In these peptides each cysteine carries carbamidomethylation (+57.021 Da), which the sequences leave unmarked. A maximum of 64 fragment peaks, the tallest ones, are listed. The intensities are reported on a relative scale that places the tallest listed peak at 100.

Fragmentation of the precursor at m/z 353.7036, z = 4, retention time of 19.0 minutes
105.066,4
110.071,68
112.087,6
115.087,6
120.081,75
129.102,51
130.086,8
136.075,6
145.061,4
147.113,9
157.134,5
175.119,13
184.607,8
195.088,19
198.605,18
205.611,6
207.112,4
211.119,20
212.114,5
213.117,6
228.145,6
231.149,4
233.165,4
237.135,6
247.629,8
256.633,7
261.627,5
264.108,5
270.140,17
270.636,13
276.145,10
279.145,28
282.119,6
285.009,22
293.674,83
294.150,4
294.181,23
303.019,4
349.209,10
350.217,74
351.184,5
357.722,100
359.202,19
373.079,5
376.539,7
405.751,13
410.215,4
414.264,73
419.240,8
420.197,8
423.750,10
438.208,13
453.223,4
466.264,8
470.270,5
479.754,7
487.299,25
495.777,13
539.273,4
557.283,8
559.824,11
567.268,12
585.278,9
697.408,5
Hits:
1. GVHGSFLARPSRK 0.99
PTMs: none
Formula: C62H102N22O16
Calculated mass: 1410.7844 Da
Backbone bonds with an ion: 7 of 12
Protein: Tyrosine-protein phosphatase non-receptor type 6 (PTPN6, P29350)
Species: Homo sapiens
Observed mass: 1410.785 Da
Order not fixed by the main ion series: G1-V2, G4-S5, A8-R9, P10-R12
Peaks accounted for: 147.113 is y1; 487.299 is y4; 357.722 is y6^2; 414.264 is y7^2; 559.824 is y10^2; 419.240 is y11^3; 438.208 is b5; 585.278 is b6; 130.086 is y1-17; 470.270 is y4-17; 697.408 is y6-17; 349.209 is y6-17^2; 405.751 is y7-17^2; 276.145 is b3-18; 420.197 is b5-18; 567.268 is b6-18; 129.102 is a2; 410.215 is a5; 557.283 is a6; 145.061 is internal-GS; 195.088 is internal-HG; 228.145 is internal-AR; 237.135 is internal-VH; 264.108 is internal-HGS-18; 282.119 is internal-HGS; 110.071 is immonium H; 112.087 is immonium R-17; 120.081 is immonium F

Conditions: The sample derives from Homo sapiens. Sample details: treatment: untreated. Digestion protease: trypsin. The peptide ions were fragmented by HCD; the mass spectrometer was Orbitrap Exploris 240.